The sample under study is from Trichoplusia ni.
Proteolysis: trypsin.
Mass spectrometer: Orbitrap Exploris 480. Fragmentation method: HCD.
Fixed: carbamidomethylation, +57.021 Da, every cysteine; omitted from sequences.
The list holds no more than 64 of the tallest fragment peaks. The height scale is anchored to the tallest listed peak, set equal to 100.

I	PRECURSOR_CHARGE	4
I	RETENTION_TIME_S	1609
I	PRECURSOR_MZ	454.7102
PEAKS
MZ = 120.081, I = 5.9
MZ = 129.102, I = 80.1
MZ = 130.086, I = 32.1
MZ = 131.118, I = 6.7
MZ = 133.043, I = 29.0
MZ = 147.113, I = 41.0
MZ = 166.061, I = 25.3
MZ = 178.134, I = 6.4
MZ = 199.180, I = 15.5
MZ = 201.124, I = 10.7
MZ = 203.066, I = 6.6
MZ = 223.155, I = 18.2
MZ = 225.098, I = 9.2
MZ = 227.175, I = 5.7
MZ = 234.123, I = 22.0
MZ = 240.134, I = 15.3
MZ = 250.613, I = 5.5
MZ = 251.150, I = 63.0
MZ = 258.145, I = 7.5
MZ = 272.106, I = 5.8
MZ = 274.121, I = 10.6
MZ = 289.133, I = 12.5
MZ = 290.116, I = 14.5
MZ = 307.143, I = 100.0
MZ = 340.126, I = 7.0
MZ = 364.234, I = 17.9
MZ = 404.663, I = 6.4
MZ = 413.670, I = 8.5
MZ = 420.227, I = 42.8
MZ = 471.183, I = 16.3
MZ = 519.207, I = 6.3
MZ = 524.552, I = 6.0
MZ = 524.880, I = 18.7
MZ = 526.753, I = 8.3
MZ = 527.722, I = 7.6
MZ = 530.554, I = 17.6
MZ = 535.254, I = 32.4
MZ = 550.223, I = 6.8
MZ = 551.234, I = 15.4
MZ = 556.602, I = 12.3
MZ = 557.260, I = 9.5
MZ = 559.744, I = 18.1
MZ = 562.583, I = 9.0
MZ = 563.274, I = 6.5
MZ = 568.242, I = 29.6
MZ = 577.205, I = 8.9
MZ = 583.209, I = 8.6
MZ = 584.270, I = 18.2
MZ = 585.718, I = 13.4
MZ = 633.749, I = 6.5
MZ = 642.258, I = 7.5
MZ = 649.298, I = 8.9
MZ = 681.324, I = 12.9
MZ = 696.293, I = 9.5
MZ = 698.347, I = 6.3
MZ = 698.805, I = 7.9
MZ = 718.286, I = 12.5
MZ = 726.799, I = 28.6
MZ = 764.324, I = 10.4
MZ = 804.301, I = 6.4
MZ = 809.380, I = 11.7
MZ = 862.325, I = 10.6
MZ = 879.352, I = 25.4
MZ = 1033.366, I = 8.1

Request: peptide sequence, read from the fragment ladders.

The precursor has m/z 454.7102 and charge 4+, which gives a neutral mass of 1814.812 Da.

Beginning at water plus a proton (19.018), read the y ions from the C-terminus:
y1 147.113: +128.095 = K
y2 307.143: +160.030 = C(+57.02)
y3 420.227: +113.084 = L/I
y4 535.254: +115.027 = D
y5 649.298: +114.044 = N
y6 764.324: +115.026 = D
y7 879.352: +115.028 = D
The whole peptide (MH+) lies 936.47 above the last y ion, matching a gap of unknown composition

b-ion ladder, read starting at the N-terminus, from a single proton (1.007):
b2 227.175: +226.168 = maybe L/I + L/I
b3 364.234: +137.059 = H
b? 681.324: +317.090 = a gap of unknown composition
b? 809.380: +128.056 = Q

The complement of y 879.352 lies 128.09 from b 809.380: K

These steps get as far as [226.168 Da]H[317.090 Da]QKDDNDLCK, leaving the gaps open. Each L may be isoleucine.

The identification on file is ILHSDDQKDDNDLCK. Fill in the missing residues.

IL weighs 226.168, for the gap of 226.168.
SDD weighs 317.086, for the gap of 317.090.
Calculated mass 1814.810 Da; observed 1814.812 Da.

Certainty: 0.99
Fragment ions: 147.113 (y1) | 307.143 (y2) | 420.227 (y3) | 535.254 (y4) | 649.298 (y5) | 764.324 (y6) | 879.352 (y7) | 726.799 (y12(2+)) | 530.554 (y13(3+)) | 227.175 (b2) | 364.234 (b3) | 681.324 (b6) | 809.380 (b7) | 526.753 (b9(2+)) | 584.270 (b10(2+)) | 698.805 (b12(2+)) | 129.102 (y1-H2O) | 130.086 (y1-NH3) | 289.133 (y2-H2O) | 290.116 (y2-NH3) | 862.325 (y7-NH3) | 559.744 (y9-NH3(2+)) | 718.286 (y12-NH3(2+)) | 199.180 (a2) | 203.066 (int SD) | 223.155 (int LH-CO) | 225.098 (int HS) | 251.150 (int LH) | 274.121 (int LC) | 340.126 (int HSD) | 133.043 (imm C(cam))